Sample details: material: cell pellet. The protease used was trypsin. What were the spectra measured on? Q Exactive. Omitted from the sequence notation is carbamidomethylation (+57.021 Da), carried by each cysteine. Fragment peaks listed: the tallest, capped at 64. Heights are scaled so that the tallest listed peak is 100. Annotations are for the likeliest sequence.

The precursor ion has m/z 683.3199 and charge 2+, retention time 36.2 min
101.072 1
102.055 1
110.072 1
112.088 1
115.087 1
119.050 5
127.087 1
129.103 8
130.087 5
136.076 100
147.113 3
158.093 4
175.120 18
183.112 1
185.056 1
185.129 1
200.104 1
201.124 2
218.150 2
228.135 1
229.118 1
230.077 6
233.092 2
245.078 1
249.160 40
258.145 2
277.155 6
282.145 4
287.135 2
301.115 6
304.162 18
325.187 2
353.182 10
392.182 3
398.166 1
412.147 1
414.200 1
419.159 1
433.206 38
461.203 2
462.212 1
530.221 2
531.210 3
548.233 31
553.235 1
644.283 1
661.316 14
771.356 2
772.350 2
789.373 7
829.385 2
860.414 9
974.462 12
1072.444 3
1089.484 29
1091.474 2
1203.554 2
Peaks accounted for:
- imm(Q), 101.072
- imm(E), 102.055
- imm(R-NH3), 112.088
- imm(Y), 136.076
- y1-NH3, 158.093
- y1, 175.120
- AQ internal, 200.104
- LD-CO internal, 201.124
- LD internal, 229.118
- DN internal, 230.077
- N[+0.9840]E internal, 245.078
- a2, 249.160
- b2, 277.155
- y2-NH3, 287.135
- DNA internal, 301.115
- y2, 304.162
- b3, 392.182
- LDNA internal, 414.200
- y3, 433.206
- y4-H2O, 530.221
- y4-NH3, 531.210
- y4, 548.233
- y5, 661.316
- y6-NH3, 772.350
- y6, 789.373
- y7, 860.414
- y8, 974.462
- y9, 1089.484
Possible sequences:
1. YLDNAQLN[+0.9840]EER [confident]
Modified residues: deamidation on N8
Precursor mass error: +3.2 ppm
Explained intensity: 84%
Bond coverage: 9 of 10
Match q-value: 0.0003
Measured neutral mass: 1364.625 Da
Order not fixed by the main ion series: Y1-L2